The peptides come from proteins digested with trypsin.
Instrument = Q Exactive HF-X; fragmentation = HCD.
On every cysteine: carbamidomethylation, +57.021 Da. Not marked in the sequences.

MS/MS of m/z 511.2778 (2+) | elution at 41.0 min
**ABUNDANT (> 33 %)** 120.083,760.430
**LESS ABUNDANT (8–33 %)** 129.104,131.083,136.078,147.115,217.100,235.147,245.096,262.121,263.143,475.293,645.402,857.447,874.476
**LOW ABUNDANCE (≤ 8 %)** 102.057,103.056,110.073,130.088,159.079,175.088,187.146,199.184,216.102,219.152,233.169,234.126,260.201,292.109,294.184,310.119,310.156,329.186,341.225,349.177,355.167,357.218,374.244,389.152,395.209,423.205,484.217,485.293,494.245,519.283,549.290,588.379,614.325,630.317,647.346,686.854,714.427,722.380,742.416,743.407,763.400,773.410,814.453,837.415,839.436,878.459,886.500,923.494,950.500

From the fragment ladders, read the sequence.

At charge 2+, a precursor m/z of 511.2778 gives a neutral mass of 1020.541 Da.

With water plus a proton (19.018) as the starting point, the y ladder from the C-terminus reads:
y1 147.115: +128.097 = K
y2 260.201: +113.086 = L/I
y3 374.244: +114.043 = N
y4 475.293: +101.049 = T
y5 588.379: +113.086 = L/I
y6 645.402: +57.023 = G
y7 760.430: +115.028 = D
y8 874.476: +114.046 = N
Remaining mass between the last y ion and MH+: 147.07 = F

The matched peptide is FNDGLTNLK, calculated mass 1020.524 Da. Telling L from I takes more than these masses.

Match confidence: 0.99
Ions assigned:
120.083	immonium F
129.104	y(1)-H2O
130.088	y(1)-NH3
147.115	y(1)
216.102	internal TN
234.126	a(2)
245.096	b(2)-NH3
260.201	y(2)
262.121	b(2)
329.186	internal LTN
357.218	y(3)-NH3
374.244	y(3)
475.293	y(4)
588.379	y(5)
645.402	y(6)
742.416	y(7)-H2O
743.407	y(7)-NH3
760.430	y(7)
857.447	y(8)-NH3
874.476	y(8)